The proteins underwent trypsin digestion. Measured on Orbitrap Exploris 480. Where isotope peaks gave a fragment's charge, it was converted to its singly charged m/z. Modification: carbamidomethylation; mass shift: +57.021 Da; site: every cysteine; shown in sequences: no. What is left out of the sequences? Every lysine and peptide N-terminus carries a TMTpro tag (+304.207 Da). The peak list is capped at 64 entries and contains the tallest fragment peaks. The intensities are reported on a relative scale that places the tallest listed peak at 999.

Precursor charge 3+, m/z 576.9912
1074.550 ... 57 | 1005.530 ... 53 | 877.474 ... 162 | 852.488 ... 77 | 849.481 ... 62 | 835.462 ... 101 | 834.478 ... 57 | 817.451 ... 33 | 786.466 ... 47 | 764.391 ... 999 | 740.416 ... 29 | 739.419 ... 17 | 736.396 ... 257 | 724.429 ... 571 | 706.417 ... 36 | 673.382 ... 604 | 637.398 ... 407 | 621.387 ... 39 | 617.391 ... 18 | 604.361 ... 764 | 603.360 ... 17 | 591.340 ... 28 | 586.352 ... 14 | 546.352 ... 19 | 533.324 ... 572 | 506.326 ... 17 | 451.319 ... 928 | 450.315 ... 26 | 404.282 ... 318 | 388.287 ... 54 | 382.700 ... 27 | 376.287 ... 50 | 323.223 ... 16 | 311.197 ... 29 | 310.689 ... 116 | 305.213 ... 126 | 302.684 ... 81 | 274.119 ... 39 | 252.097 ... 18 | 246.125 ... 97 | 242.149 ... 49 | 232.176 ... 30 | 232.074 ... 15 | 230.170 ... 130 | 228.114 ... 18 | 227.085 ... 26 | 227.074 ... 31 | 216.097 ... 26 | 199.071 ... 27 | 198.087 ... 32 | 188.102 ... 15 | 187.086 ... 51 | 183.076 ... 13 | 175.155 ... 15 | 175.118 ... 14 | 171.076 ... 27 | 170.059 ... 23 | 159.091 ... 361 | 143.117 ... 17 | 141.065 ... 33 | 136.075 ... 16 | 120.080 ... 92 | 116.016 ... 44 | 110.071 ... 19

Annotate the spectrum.
- imm W, 159.09
- int QS-CO, 188.10
- int QS-H2O, 198.09
- int QS, 216.10
- int AC, 232.07
- int LQ, 242.15
- int CL-CO, 246.13
- int CL, 274.12
- whole tag, 305.21
- y2-NH3^2+, 310.69
- a1, 376.29
- b1, 404.28
- y1, 451.32
- b2, 533.32
- b3-H2O, 586.35
- b3, 604.36
- y2, 637.40
- y3-H2O, 706.42
- y3, 724.43
- a4, 736.40
- b4, 764.39
- y4-H2O, 834.48
- y4-NH3, 835.46
- a5, 849.48
- y4, 852.49
- b5, 877.47
- b6, 1005.53
- b7-H2O, 1074.55

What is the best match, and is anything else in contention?
VEACLQSWK, probability 99%

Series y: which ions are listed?
y1, y2, y3 and y4.

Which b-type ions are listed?
b1, b2, b3, b4, b5 and b6.